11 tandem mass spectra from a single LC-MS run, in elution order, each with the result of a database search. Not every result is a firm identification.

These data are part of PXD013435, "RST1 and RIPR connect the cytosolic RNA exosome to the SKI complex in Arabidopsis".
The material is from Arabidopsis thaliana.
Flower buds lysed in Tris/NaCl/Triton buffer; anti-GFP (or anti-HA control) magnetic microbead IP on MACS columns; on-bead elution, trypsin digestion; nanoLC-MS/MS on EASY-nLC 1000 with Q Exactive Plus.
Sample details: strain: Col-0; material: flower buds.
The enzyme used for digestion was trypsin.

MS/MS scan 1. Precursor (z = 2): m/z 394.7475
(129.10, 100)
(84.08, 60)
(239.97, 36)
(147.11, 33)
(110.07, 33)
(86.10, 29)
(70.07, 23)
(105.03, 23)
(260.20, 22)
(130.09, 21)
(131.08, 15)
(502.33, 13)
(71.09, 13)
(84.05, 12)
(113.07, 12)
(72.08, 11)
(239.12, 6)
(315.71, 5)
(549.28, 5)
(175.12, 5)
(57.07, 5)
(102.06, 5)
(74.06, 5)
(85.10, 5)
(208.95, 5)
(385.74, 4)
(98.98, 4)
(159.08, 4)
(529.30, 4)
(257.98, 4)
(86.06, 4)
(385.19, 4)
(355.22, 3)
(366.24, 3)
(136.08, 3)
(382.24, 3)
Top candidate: no reliable match

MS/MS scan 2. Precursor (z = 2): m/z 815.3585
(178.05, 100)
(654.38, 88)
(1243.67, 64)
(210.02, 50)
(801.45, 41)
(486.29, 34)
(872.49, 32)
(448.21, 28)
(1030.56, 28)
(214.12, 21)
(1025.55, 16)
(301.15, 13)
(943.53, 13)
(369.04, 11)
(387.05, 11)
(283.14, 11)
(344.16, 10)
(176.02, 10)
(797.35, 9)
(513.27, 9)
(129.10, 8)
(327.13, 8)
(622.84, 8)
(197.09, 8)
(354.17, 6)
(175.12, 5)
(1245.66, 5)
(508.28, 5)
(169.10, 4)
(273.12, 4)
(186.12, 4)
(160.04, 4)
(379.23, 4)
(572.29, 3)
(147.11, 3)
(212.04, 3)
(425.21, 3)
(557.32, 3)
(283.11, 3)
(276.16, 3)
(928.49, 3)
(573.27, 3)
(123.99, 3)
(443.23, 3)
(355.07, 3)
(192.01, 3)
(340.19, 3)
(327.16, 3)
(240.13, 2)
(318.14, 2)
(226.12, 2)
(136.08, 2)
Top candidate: unknown

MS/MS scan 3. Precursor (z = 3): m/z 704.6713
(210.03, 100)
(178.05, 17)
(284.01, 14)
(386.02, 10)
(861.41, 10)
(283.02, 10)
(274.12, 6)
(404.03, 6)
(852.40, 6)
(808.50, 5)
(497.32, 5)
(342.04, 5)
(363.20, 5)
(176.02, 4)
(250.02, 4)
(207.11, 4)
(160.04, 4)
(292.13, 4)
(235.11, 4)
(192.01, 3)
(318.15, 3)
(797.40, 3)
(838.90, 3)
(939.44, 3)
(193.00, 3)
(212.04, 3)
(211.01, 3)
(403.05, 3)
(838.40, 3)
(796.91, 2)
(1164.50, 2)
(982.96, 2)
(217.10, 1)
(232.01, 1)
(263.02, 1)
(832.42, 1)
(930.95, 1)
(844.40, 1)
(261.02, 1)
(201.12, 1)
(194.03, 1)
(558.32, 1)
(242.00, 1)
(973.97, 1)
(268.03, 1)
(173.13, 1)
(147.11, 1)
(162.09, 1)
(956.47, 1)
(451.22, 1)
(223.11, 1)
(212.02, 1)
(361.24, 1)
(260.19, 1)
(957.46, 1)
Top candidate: unidentified

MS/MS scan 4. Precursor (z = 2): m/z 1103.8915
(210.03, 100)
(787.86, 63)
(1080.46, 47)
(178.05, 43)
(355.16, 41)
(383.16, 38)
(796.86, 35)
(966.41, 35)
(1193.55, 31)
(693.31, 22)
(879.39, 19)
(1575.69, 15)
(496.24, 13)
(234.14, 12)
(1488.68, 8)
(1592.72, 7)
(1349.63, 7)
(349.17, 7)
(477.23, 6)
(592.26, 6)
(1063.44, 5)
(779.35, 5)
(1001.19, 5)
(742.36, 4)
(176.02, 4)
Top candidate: unassigned

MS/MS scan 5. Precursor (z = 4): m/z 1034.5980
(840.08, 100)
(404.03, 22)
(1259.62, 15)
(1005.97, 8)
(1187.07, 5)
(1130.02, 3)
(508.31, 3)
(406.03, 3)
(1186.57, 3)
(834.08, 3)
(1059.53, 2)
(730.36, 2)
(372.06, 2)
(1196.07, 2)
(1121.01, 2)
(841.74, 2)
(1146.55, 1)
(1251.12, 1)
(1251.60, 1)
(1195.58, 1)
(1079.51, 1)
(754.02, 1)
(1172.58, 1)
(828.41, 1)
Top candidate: unassigned

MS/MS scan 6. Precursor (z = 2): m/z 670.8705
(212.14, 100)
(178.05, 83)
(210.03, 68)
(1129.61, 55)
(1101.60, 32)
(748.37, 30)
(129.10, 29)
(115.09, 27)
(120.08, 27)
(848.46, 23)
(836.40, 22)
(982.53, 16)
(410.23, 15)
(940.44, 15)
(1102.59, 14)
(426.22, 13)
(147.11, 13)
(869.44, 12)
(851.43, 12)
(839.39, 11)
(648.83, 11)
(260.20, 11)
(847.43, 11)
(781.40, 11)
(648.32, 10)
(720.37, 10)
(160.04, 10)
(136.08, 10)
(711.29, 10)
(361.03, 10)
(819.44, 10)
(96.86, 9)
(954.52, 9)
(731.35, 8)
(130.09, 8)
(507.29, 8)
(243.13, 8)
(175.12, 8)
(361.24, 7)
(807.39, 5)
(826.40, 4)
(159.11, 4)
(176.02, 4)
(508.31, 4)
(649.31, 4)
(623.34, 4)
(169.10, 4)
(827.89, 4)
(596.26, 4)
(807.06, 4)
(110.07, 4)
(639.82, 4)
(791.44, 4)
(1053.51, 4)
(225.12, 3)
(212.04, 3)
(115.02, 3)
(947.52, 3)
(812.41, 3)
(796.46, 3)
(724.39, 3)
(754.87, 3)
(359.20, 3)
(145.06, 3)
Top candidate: none found

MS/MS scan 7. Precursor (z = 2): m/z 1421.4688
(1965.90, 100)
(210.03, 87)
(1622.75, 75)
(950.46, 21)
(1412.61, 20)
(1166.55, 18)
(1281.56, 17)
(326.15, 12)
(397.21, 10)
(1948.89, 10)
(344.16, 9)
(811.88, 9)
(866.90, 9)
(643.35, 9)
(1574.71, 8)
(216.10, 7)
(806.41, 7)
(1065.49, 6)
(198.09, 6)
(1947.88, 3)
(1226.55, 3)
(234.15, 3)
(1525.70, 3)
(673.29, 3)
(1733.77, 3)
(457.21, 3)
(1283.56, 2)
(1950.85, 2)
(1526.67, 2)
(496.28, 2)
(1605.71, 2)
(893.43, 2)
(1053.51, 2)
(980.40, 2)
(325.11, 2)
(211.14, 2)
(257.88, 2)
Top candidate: none found

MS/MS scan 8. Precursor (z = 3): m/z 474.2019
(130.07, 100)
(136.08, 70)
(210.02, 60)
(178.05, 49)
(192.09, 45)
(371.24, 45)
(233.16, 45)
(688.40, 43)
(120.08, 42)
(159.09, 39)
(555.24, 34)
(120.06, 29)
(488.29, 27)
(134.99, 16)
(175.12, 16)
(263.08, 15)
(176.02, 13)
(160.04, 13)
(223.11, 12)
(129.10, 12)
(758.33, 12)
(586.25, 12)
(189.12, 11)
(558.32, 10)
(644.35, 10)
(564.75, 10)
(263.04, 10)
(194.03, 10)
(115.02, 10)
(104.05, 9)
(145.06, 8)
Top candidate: unidentified

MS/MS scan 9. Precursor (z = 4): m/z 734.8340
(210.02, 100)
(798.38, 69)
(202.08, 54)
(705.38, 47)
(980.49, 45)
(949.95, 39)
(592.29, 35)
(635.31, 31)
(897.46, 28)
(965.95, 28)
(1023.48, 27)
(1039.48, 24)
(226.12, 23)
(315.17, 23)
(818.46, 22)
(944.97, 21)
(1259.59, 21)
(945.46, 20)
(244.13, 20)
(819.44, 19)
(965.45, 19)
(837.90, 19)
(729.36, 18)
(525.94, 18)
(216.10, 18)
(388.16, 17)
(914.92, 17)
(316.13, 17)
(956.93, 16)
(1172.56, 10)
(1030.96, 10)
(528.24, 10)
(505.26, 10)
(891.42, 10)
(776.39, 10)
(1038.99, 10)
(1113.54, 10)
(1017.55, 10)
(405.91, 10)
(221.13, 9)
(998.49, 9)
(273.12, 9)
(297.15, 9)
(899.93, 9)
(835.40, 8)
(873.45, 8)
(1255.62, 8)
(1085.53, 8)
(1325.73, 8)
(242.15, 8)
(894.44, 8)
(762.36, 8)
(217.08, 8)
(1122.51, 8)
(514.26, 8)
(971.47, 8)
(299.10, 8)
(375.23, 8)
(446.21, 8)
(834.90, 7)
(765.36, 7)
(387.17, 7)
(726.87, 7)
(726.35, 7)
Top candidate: none found

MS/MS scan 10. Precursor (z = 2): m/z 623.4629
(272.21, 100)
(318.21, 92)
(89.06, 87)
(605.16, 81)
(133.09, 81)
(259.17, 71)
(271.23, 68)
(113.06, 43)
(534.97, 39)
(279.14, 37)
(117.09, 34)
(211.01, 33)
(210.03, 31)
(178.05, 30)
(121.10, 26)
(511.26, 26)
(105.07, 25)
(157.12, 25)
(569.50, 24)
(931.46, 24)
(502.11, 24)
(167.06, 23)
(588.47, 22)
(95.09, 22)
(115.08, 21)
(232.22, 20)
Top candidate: unknown

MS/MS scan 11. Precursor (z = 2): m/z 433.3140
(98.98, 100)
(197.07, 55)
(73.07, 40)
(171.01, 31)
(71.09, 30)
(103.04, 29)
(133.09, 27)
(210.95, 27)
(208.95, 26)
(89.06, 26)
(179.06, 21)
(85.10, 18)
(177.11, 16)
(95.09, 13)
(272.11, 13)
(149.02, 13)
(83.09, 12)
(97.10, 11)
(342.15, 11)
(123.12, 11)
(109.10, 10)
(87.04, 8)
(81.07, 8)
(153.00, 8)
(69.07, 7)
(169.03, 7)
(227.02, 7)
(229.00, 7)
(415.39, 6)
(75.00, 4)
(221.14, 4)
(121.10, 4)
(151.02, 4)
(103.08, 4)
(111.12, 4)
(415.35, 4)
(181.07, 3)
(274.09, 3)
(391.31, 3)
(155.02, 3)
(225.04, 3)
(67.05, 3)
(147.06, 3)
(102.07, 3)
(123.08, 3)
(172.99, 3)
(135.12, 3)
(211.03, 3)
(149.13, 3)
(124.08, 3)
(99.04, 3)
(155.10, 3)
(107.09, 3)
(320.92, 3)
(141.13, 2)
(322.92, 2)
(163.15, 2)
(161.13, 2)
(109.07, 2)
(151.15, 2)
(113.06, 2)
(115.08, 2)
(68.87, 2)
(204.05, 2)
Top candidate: no reliable match